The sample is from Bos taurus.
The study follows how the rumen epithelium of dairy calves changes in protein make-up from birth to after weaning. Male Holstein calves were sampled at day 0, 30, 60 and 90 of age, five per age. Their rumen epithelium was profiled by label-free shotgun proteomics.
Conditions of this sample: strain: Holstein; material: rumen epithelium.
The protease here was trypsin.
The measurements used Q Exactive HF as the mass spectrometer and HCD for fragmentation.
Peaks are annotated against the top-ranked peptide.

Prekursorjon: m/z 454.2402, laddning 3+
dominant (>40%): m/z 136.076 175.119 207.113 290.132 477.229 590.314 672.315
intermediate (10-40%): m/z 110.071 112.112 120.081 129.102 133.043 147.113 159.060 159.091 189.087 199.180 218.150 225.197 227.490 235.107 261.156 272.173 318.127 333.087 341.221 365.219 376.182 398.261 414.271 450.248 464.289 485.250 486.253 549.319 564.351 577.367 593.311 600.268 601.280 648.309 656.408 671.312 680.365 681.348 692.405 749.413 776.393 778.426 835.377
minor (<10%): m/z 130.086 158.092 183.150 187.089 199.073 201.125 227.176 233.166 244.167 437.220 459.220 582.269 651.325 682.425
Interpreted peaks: y1 +R at 175.119, y3 +FQ at 450.248, y4 +V at 549.319, y6 +TQ at 778.426, y1-NH3 at 158.092, immonium H at 110.071, immonium F at 120.081
Best candidate: LGFHQTQVFQR (confidence 0.90)
Molecular formula: C62H93N19O16
Calculated mass: 1359.7048 Da
From protein: FAST kinase domain-containing protein 4 (TBRG4, Q3SZK4)
Protein positions: 306-316
Order not fixed by the main ion series: L1-Q5, T6-Q7, F9-Q10
Likely also present: C(+57.02)GDLVFAK/2 at m/z 455.23, with y1 at 147.113, y2 at 218.150, b3 at 333.087, y3 at 365.219, y4 at 464.289, y5 at 577.367